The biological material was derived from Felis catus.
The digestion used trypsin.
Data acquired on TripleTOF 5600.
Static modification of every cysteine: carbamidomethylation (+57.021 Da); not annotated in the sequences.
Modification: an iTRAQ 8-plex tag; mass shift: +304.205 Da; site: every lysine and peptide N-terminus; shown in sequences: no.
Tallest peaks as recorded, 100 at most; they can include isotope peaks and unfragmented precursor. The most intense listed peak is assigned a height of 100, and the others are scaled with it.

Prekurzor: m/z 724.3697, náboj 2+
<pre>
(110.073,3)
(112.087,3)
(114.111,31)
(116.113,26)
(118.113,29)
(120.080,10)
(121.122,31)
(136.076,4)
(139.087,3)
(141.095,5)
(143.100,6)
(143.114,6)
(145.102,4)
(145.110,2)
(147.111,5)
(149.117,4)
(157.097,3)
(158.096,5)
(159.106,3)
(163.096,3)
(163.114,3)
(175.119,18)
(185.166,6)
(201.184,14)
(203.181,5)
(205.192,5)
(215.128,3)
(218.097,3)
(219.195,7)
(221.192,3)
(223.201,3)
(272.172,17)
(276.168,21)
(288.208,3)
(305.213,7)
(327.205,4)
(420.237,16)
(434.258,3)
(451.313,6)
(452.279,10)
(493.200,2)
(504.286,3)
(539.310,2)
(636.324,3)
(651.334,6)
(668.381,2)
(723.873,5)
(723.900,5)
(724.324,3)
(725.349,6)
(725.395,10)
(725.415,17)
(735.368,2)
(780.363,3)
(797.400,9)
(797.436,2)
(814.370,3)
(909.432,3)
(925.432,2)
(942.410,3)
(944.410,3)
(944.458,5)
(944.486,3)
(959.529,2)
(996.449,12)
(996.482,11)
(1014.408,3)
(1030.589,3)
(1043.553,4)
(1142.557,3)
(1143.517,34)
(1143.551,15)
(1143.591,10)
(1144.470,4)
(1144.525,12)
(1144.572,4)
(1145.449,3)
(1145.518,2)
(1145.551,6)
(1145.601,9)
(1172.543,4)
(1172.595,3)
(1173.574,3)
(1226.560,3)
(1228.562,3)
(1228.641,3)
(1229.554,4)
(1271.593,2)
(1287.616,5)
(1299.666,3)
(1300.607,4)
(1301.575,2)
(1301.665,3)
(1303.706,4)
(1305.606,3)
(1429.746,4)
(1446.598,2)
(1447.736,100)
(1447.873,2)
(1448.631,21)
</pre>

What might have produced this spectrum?
  FSEEFVETR	99%

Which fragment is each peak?
1447.736 = precursor+, 114.111 = tag reporter, 121.122 = tag reporter, 118.113 = tag reporter, 116.113 = tag reporter, 276.168 = y2+, 175.119 = y1+, 996.449 = y8+, 452.279 = b1+, 797.400 = b4+, 305.213 = intact tag, 944.458 = b5+, 158.096 = y1-NH3+, 1043.553 = b6+, 504.286 = y4+, 909.432 = y7+, 1172.595 = b7+, 112.087 = imm(R-NH3), 539.310 = b2+

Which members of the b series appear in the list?
b1, b2, b4, b5, b6 and b7.

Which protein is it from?
Sorting nexin-30 (SNX30, A0ABI7WYI6), residues 168 to 176.

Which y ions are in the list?
y1, y2, y4, y7 and y8.